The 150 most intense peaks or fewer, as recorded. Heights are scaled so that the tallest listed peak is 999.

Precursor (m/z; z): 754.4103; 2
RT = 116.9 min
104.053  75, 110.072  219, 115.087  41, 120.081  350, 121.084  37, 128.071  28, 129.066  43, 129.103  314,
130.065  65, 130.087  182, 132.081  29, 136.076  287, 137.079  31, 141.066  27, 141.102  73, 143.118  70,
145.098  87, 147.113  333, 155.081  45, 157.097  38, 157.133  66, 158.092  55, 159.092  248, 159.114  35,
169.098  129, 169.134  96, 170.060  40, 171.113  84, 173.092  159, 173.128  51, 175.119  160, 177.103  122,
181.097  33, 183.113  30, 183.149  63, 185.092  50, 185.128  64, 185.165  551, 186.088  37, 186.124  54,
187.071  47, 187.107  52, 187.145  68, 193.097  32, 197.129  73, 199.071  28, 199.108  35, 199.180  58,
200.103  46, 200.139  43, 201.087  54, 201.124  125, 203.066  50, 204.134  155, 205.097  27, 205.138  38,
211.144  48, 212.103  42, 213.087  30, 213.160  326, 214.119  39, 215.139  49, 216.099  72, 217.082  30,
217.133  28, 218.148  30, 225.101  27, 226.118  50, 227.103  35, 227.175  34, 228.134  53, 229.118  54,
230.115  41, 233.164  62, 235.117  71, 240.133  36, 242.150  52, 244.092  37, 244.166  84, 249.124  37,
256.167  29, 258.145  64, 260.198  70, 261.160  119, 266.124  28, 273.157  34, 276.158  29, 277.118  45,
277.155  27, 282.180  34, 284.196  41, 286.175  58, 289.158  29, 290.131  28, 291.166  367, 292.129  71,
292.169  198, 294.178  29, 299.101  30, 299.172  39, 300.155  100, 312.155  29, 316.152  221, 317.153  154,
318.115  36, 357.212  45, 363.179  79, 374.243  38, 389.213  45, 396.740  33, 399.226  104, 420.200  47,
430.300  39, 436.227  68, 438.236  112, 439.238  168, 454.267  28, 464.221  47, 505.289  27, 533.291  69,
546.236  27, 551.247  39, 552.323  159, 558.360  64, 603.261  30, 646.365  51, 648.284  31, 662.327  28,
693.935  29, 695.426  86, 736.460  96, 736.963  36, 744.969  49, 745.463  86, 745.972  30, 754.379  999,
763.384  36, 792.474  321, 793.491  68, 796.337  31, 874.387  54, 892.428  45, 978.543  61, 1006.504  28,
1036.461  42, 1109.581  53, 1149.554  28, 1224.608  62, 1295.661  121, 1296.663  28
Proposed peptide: VIADMWPHQGILK
Confidence: 0.99
PTMs: none; Monoisotopic mass: 1506.8017 Da; Precursor mass error: +2.9 ppm; Intensity explained: 30%; Bond coverage: 10 of 12; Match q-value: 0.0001; Protein's organism: Caenorhabditis elegans; Neutral mass: 1506.806 Da; Residues whose order the peaks leave open: V1-I2, G10-I11
Annotated peaks:
y1	147.113
y2	260.198
y4	430.300
y5	558.360
y6	695.426
y7	792.474
y7^2	396.740
y8	978.543
y9	1109.581
y10	1224.608
y11	1295.661
b2	213.160
b3	284.196
b4	399.226
y1-18	129.103
y1-17	130.087
a2	185.165
internal QGI	299.172
internal IAD	300.155
internal ADM	318.115
internal PHQ	363.179
internal PHQG	420.200
internal PHQGIL	646.365
immonium M	104.053
immonium H	110.072
immonium W	159.092
y11 iso1	1296.663

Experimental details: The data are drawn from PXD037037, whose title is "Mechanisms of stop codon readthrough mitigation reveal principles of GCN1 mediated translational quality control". Organisms in this study: Caenorhabditis elegans and Homo sapiens. The peptides result from digestion with trypsin. Instrument used: Q Exactive HF. Fragmentation used: HCD.